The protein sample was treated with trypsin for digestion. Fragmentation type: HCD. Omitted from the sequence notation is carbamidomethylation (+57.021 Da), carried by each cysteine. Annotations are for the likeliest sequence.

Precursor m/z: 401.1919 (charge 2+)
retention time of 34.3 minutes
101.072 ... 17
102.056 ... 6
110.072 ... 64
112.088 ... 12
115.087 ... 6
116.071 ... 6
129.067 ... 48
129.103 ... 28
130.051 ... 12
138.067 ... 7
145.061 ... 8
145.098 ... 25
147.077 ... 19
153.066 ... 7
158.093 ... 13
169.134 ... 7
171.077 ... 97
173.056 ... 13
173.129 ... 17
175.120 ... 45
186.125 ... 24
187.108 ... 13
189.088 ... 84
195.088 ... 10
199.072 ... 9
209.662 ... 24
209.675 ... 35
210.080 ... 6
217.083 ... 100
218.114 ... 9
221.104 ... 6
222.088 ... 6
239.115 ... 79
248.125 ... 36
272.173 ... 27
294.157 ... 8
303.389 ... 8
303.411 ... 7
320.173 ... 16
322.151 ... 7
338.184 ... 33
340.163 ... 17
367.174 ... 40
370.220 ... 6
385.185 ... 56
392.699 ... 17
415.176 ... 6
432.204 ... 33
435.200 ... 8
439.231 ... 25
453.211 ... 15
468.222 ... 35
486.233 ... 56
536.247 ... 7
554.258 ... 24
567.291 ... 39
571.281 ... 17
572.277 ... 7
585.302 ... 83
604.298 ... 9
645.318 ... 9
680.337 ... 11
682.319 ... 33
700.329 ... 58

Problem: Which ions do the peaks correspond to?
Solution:
101.07 Q immonium
110.07 H immonium
129.07 y1-H2O
130.05 y1-NH3
147.08 y1
189.09 a2
199.07 b2-H2O
217.08 b2
221.10 int. TH-H2O
239.12 int. TH
248.13 y2
320.17 int. VTH-H2O
322.15 int. THT-H2O
338.18 int. VTH
340.16 int. THT
367.17 y3-H2O
385.19 y3
439.23 int. VTHT
453.21 int. DVTH
468.22 y4-H2O
486.23 y4
536.25 b5-H2O
554.26 b5
567.29 y5-H2O
585.30 y5
682.32 y6-H2O
700.33 y6

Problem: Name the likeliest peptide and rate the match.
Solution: TDVTHTQ
Estimated probability: 99%

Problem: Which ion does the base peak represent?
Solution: The ion at m/z 217.083 is b2, corresponding to the first 2 residues (TD), charge 1+.